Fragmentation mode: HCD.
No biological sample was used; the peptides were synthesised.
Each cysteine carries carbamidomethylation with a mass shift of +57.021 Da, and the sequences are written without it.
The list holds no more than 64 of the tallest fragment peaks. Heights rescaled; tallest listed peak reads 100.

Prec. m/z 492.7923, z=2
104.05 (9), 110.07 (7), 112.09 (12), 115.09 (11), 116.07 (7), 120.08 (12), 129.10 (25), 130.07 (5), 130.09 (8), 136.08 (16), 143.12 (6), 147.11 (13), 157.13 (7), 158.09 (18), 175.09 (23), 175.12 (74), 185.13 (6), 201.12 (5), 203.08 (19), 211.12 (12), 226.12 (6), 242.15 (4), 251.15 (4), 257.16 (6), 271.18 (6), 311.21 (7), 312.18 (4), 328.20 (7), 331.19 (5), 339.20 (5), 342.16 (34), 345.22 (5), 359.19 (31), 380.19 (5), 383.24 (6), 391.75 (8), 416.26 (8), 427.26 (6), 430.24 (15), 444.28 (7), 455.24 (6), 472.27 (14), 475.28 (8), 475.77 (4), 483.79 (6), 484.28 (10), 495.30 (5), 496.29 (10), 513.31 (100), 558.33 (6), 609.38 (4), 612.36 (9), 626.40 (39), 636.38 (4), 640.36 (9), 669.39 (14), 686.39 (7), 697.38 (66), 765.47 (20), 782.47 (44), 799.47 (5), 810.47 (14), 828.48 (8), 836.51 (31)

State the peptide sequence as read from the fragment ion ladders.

Taking the precursor at m/z 492.7923 with its charge of 2+, we get a neutral mass of 983.570 Da.

From a start of water plus a proton (19.018), the y ions read from the C-terminal end:
y1 175.12: +156.10 = R
y3 345.22: +170.10 = a gap (could be A + V, or G + L/I, in either order)
y4 416.26: +71.04 = A
y5 513.31: +97.05 = P
y6 626.40: +113.09 = L/I
Delta (MH+ - last y): 358.18 = an unresolved gap

Stepping through the b ions from the N-terminus, beginning from a proton (1.007):
b2 203.08: +202.07 = a gap (could be A + M, or D + S, in either order)
b3 359.19: +156.11 = R
b4 472.27: +113.08 = L/I
b6 640.36: +168.09 = a gap (could be A + P, in either order)
b7 697.38: +57.02 = G
b8 810.47: +113.09 = L/I
Final b -> MH+ less water: 156.10 = R

From these steps alone: [202.07]RLPAGLR. Read L as L or I.

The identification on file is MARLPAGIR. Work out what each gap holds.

Gap 202.07 -> MA (202.078)
The whole peptide comes to 983.570 Da, against 983.570 measured.

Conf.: very strong, 99%
Explained peaks: imm(M) at 104.05 | imm(R-NH3) at 112.09 | y1-NH3 at 158.09 | a2 at 175.09 | y1 at 175.12 | b2 at 203.08 | internal-PAG at 226.12 | internal-AGI at 242.15 | y5 2+ at 257.16 | y2-NH3 at 271.18 | y3-NH3 at 328.20 | a3 at 331.19 | internal-LPAG at 339.20 | b3-NH3 at 342.16 | y3 at 345.22 | b3 at 359.19 | y7-NH3 2+ at 383.24 | y7 2+ at 391.75 | y4 at 416.26 | a4 at 444.28 | b4-NH3 at 455.24 | b4 at 472.27 | prec-H2O 2+ at 483.79 | prec-NH3 2+ at 484.28 | y5-NH3 at 496.29 | y5 at 513.31 | y6-NH3 at 609.38 | a6 at 612.36 | y6 at 626.40 | b6 at 640.36 | a7 at 669.39 | b7 at 697.38 | y7-NH3 at 765.47 | a8 at 782.47 | b8 at 810.47 | y8-NH3 at 836.51